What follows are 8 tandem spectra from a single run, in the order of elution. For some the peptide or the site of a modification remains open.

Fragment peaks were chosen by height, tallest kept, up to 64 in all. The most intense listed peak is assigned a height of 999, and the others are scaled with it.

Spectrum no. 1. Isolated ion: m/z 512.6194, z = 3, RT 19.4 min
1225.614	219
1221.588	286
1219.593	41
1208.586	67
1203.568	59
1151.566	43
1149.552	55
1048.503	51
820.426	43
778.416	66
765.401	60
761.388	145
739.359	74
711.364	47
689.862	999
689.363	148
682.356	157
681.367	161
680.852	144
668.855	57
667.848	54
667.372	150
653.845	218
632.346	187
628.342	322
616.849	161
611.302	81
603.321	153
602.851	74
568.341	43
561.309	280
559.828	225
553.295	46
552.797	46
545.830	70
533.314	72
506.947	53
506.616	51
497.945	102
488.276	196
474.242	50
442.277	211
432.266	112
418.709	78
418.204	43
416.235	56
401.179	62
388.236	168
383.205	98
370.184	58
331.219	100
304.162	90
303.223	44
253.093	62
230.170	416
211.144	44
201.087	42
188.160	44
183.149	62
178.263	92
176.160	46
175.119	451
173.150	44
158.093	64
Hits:
  (+229.16)-TTEAEK(+229.16)NER, probability 0.99
Annotated peaks:
m/z 175.12: y1+
m/z 304.16: y2+
m/z 418.20: y3+
m/z 388.24: y4++
m/z 488.28: y6++
m/z 552.80: y7++
m/z 603.32: y8++
m/z 331.22: b1+
m/z 432.27: b2+
m/z 561.31: b3+
m/z 632.35: b4+
m/z 761.39: b5+
m/z 559.83: b6++
m/z 616.85: b7++
m/z 681.37: b8++
m/z 158.09: y1-NH3+
m/z 401.18: y3-NH3+
m/z 303.22: a1+
m/z 533.31: a3+
m/z 506.62: p-H2O+++
m/z 506.95: p-NH3+++
m/z 230.17: intact tag
m/z 553.30: y7++ isotope

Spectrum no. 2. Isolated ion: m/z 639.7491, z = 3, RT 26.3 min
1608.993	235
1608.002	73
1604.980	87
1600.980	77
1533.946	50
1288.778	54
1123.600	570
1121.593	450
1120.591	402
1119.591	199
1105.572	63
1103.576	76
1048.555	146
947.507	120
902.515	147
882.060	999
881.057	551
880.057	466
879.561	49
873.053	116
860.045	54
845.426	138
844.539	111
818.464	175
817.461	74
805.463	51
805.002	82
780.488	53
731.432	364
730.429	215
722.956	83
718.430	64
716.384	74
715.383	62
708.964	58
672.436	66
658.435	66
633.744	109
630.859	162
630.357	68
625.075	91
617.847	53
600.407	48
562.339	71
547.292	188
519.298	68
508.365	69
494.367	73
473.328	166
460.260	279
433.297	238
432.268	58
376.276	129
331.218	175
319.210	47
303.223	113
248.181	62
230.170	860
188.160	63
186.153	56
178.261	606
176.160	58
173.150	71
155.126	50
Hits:
  (+229.16)-AK(+229.16)K(+229.16)PSGSTPK(+229.16), probability 0.90
Annotated peaks:
m/z 376.28: y1+
m/z 473.33: y2+
m/z 718.43: y5+
m/z 805.46: y6+
m/z 902.52: y7+
m/z 508.37: b3++
m/z 600.41: b5++
m/z 672.44: b7++
m/z 722.96: b8++
m/z 633.74: p-H2O+++
m/z 230.17: intact tag
Looks chimeric with: (+229.16)-TESPAEGK(+229.16) [z=2] - y2+ 433.30, b2+ 460.26, b3+ 547.29, y3+ 562.34, b5+ 715.38, y5+ 730.43, y6+ 817.46

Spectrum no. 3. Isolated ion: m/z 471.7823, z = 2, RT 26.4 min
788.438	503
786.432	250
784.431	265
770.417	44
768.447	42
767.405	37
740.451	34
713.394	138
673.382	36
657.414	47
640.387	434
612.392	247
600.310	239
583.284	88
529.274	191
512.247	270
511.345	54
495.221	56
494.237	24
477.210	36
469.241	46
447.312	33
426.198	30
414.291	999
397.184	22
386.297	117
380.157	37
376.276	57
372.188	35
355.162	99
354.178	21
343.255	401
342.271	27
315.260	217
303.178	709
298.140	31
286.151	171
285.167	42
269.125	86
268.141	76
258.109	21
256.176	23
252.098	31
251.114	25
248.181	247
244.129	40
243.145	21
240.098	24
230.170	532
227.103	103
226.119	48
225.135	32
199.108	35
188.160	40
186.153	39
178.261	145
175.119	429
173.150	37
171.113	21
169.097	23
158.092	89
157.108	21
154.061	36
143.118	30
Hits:
  (+229.16)-LAPEGAR, probability 0.60
Annotated peaks:
m/z 175.12: y1+
m/z 303.18: y3+
m/z 529.27: y5+
m/z 600.31: y6+
m/z 343.26: b1+
m/z 414.29: b2+
m/z 511.35: b3+
m/z 640.39: b4+
m/z 768.45: b6+
m/z 157.11: y1-H2O+
m/z 158.09: y1-NH3+
m/z 285.17: y3-H2O+
m/z 286.15: y3-NH3+
m/z 512.25: y5-NH3+
m/z 583.28: y6-NH3+
m/z 315.26: a1+
m/z 386.30: a2+
m/z 612.39: a4+
m/z 740.45: a6+
m/z 169.10: int. AP
m/z 199.11: int. PE-CO
m/z 227.10: int. PE
m/z 240.10: int. EGA-H2O
m/z 258.11: int. EGA
m/z 298.14: int. APE
m/z 355.16: int. APEG
m/z 230.17: intact tag

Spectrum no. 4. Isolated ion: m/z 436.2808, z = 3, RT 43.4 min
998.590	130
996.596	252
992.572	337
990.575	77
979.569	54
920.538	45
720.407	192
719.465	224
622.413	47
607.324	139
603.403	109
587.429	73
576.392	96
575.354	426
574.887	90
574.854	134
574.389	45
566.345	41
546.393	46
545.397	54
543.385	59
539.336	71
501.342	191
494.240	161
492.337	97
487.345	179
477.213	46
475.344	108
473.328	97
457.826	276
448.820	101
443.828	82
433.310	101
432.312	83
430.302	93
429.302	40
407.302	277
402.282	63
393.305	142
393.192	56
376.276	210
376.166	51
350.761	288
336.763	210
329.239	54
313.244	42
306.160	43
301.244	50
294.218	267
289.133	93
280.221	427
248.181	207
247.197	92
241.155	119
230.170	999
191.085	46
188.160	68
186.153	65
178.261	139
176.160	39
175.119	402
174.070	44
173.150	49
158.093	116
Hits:
  (+229.16)-K(+229.16)LITSMR, probability 0.99
Annotated peaks:
m/z 175.12: y1+
m/z 306.16: y2+
m/z 393.19: y3+
m/z 494.24: y4+
m/z 607.32: y5+
m/z 720.41: y6+
m/z 587.43: b1+
m/z 294.22: b1++
m/z 350.76: b2++
m/z 407.30: b3++
m/z 457.83: b4++
m/z 501.34: b5++
m/z 158.09: y1-NH3+
m/z 289.13: y2-NH3+
m/z 376.17: y3-NH3+
m/z 477.21: y4-NH3+
m/z 448.82: b4-H2O++
m/z 492.34: b5-H2O++
m/z 230.17: intact tag

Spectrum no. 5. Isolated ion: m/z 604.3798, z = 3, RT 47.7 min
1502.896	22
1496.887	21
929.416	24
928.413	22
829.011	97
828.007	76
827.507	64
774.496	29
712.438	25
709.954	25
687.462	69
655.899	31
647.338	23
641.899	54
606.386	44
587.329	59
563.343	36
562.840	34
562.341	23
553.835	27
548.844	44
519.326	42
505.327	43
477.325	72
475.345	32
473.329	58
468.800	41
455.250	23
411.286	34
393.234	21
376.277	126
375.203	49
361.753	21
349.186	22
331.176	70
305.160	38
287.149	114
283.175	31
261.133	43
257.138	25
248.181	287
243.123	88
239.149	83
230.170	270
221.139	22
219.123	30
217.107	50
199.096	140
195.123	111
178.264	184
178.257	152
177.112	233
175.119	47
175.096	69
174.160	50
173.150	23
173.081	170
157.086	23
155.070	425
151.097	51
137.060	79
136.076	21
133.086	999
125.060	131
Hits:
  (+229.16)-YK(+229.16)VSTSPLTK(+229.16), probability 0.90
Annotated peaks:
m/z 376.28: y1+
m/z 477.33: y2+
m/z 687.46: y4+
m/z 774.50: y5+
m/z 709.95: y9++
m/z 393.23: b1+
m/z 468.80: b4++
m/z 519.33: b5++
m/z 562.84: b6++
m/z 553.84: b6-H2O++
m/z 136.08: Imm-Y
m/z 230.17: intact tag
m/z 563.34: b6++ isotope

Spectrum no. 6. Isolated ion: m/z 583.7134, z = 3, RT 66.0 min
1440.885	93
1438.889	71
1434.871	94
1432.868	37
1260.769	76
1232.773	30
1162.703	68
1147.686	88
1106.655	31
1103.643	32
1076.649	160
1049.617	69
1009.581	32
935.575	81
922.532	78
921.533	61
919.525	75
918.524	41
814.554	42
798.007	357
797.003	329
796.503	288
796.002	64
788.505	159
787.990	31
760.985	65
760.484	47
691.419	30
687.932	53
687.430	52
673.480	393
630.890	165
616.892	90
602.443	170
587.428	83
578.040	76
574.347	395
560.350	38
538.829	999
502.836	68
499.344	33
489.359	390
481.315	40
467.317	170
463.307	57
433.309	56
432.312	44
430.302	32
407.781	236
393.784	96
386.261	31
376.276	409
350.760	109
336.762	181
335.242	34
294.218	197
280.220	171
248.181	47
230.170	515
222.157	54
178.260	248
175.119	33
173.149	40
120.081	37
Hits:
  (+229.16)-K(+229.16)INFDALLK(+229.16), probability 0.99
Annotated peaks:
m/z 376.28: y1+
m/z 489.36: y2+
m/z 602.44: y3+
m/z 673.48: y4+
m/z 788.51: y5+
m/z 935.58: y6+
m/z 1049.62: y7+
m/z 1162.70: y8+
m/z 587.43: b1+
m/z 294.22: b1++
m/z 350.76: b2++
m/z 814.55: b3+
m/z 407.78: b3++
m/z 481.32: b4++
m/z 1076.65: b5+
m/z 538.83: b5++
m/z 1147.69: b6+
m/z 574.35: b6++
m/z 1260.77: b7+
m/z 630.89: b7++
m/z 687.43: b8++
m/z 1232.77: a7+
m/z 578.04: p-NH3+++
m/z 120.08: Imm-F
m/z 230.17: intact tag
m/z 687.93: b8++ isotope

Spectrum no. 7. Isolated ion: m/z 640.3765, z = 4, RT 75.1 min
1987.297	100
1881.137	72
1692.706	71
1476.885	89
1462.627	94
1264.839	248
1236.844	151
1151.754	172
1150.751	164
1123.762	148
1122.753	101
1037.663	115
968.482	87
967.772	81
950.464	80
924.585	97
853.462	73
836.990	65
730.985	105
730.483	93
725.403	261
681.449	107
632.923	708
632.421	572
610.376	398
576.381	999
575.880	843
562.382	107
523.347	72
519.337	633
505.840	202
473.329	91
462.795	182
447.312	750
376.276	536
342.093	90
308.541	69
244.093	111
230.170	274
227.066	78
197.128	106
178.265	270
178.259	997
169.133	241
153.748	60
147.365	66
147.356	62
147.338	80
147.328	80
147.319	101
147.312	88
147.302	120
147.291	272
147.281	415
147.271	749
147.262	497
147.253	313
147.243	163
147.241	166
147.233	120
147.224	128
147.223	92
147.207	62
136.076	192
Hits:
  (+229.16)-RPILQSLLLPVMDQDYAK(+229.16), probability 0.99
Annotated peaks:
m/z 376.28: y1+
m/z 447.31: y2+
m/z 610.38: y3+
m/z 725.40: y4+
m/z 853.46: y5+
m/z 968.48: y6+
m/z 924.59: b6+
m/z 462.80: b6++
m/z 1037.66: b7+
m/z 519.34: b7++
m/z 1150.75: b8+
m/z 575.88: b8++
m/z 632.42: b9++
m/z 730.48: b11++
m/z 1122.75: a8+
m/z 136.08: Imm-Y
m/z 230.17: intact tag
m/z 576.38: b8++ isotope
m/z 632.92: b9++ isotope
m/z 730.99: b11++ isotope
m/z 1151.75: b8+ isotope

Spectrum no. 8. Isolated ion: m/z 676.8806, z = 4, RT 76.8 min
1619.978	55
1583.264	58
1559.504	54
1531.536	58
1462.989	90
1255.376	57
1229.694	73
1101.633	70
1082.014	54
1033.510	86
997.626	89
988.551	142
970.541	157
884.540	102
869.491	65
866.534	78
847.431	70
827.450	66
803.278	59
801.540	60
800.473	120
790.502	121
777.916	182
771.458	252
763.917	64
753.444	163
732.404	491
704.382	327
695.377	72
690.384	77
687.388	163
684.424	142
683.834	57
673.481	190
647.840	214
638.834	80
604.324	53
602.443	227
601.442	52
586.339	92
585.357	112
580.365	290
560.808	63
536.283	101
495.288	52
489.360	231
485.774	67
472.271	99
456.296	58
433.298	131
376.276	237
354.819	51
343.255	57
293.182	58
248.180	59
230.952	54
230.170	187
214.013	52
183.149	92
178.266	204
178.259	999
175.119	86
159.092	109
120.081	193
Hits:
  (+229.16)-DK(+229.16)ETGMSSLFVFNPIFGK(+229.16), probability 0.99
Annotated peaks:
m/z 376.28: y1+
m/z 433.30: y2+
m/z 580.37: y3+
m/z 790.50: y5+
m/z 495.29: b5++
m/z 560.81: b6++
m/z 604.32: b7++
m/z 647.84: b8++
m/z 704.38: b9++
m/z 777.92: b10++
m/z 827.45: b11++
m/z 638.83: b8-H2O++
m/z 695.38: b9-H2O++
m/z 120.08: Imm-F
m/z 230.17: intact tag
Looks chimeric with: (+229.16)-LNETISTLQQAILK(+229.16) [z=3] - y2+ 489.36, b3+ 586.34, y3+ 602.44, y4+ 673.48, b4+ 687.39, b5+ 800.47, y5+ 801.54, b7+ 988.55, b8+ 1101.63, b9+ 1229.69

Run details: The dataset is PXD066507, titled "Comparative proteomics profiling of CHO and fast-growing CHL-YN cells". Sample source (organism): Cricetulus griseus. Digestion: trypsin. These are HCD spectra acquired on Orbitrap Fusion Lumos.